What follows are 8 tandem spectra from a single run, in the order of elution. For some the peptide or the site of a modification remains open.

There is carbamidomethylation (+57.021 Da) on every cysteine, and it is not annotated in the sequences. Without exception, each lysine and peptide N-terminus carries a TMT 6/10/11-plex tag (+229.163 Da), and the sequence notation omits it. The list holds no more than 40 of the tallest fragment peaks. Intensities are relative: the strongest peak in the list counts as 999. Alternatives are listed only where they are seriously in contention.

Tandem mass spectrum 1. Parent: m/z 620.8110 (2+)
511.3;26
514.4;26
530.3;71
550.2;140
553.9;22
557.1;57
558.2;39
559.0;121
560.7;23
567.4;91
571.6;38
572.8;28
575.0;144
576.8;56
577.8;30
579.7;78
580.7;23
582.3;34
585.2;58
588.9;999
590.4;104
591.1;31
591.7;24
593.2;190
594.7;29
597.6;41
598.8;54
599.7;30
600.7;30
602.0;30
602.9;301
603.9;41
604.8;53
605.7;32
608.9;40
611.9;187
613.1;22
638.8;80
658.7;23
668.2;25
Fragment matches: no assignments
Rank 1: no confident match

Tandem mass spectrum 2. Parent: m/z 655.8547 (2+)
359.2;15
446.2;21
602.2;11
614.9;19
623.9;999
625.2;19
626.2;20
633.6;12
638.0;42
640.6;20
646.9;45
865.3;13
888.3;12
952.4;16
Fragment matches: y3 (623.9), b2 (446.2), precursor-H2O^2 (646.9)
Rank 1: ESPSGTM[+15.9949]K - toss-up; alternatively ESSCEIK - long shot
The evidence is split between these peptides.

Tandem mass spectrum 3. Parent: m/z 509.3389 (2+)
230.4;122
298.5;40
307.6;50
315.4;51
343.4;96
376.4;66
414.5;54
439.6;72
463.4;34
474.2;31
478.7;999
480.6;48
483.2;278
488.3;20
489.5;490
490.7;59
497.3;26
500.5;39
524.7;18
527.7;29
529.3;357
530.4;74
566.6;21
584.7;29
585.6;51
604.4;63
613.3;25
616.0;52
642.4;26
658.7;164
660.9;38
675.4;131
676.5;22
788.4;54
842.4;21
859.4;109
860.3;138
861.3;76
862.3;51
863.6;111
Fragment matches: no assignments
Rank 1: unassigned

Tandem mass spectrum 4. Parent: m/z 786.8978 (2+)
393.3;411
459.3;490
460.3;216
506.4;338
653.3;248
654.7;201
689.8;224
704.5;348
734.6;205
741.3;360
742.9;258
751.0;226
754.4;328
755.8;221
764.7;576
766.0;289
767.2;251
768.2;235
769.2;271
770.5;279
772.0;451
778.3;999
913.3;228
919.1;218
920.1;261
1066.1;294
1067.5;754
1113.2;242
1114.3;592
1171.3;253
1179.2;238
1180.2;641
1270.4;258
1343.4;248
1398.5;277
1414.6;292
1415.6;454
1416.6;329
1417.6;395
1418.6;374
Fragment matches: y4 (459.3), b1 (393.3), b2 (506.4), b3 (653.3), precursor-NH3^2 (778.3)
Rank 1: YLFNCGEGVQR picked at isotope +1 - long shot

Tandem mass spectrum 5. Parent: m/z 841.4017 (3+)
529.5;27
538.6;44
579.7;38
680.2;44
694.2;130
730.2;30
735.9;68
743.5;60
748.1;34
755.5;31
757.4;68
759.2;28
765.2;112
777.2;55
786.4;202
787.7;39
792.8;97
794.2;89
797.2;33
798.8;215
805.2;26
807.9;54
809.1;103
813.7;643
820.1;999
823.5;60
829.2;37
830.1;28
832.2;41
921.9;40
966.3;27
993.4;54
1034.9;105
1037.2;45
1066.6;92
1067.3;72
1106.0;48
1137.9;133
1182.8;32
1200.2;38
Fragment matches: no assignments
Rank 1: no reliable match

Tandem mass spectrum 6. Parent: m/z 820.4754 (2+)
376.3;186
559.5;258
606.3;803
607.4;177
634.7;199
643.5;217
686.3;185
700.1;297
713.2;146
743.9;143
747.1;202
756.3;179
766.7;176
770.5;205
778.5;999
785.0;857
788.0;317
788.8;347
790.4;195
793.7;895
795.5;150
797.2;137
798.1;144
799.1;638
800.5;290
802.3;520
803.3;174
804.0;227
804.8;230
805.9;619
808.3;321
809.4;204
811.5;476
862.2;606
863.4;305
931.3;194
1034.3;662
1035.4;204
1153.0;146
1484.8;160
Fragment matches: no assignments
Rank 1: unidentified

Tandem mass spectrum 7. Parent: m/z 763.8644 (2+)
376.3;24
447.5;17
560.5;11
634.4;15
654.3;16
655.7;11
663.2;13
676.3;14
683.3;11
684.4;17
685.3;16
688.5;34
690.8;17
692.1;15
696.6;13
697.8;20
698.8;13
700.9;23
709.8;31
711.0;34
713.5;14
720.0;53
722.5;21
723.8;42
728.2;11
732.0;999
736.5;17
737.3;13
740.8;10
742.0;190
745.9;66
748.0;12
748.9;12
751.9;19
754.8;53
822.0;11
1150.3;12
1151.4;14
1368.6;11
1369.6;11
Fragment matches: no assignments
Rank 1: no peptide assigned

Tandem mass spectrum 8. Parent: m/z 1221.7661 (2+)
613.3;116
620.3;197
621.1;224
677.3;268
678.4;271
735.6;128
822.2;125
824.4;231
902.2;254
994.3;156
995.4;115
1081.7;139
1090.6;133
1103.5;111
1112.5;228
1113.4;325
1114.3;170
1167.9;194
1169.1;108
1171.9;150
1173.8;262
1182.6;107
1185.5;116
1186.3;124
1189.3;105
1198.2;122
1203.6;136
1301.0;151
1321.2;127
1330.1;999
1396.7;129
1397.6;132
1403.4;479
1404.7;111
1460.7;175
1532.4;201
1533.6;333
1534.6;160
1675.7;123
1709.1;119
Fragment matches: no assignments
Rank 1: unassigned

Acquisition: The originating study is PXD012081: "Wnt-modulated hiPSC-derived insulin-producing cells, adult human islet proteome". The sample was sourced from Homo sapiens. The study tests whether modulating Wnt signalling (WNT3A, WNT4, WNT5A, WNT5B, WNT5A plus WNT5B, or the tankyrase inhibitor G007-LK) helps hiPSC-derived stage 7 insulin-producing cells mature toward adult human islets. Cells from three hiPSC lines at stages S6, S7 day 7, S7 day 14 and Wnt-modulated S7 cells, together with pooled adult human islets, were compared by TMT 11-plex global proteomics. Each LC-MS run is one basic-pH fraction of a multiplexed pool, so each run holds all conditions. Experimental condition: run type: fraction series; material: hiPSC-derived pancreatic endocrine cells and adult pancreatic islets (mixed in TMT pool); extract: basic pH reversed-phase peptide fraction. Peptides were produced with trypsin as the protease. Data were collected with CID fragmentation on Orbitrap Fusion. Fragment m/z values are accurate only to about 0.5.